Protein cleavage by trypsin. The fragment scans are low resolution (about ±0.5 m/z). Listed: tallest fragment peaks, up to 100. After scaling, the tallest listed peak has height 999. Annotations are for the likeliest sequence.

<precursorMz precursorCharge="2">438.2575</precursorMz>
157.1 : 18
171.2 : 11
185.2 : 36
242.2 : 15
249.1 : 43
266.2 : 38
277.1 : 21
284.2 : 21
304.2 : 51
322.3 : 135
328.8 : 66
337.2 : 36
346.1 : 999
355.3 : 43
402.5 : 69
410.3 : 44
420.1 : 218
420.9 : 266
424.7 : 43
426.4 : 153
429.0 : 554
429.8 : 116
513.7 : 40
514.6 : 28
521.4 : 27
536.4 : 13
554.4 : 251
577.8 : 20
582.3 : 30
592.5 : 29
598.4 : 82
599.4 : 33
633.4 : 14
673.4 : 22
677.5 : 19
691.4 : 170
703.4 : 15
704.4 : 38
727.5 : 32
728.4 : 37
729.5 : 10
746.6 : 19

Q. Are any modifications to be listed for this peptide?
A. Yes, record a heavy SILAC label on R8.

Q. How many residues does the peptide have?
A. Length: 8 residues.

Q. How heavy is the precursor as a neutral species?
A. Using (m/z − 1.00728) × 2, the mass is 874.500 Da.

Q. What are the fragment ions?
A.
y2	284.2
y3	355.3
y4	426.4
y5	554.4
b3	322.3
b5	521.4
y2-18	266.2
b3-18	304.2
a2	157.1
y6(2+) or b7(2+)	346.1
y6 or b7	691.4
parent-18(2+)	429.0

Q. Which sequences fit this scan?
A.
  AIHQAAVR(+10.01) 99%

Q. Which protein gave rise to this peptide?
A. 5-methyltetrahydrofolate-homocysteine methyltransferase (metH, A0A0H3KAS5), residues 81 to 88.

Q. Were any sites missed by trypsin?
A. Zero.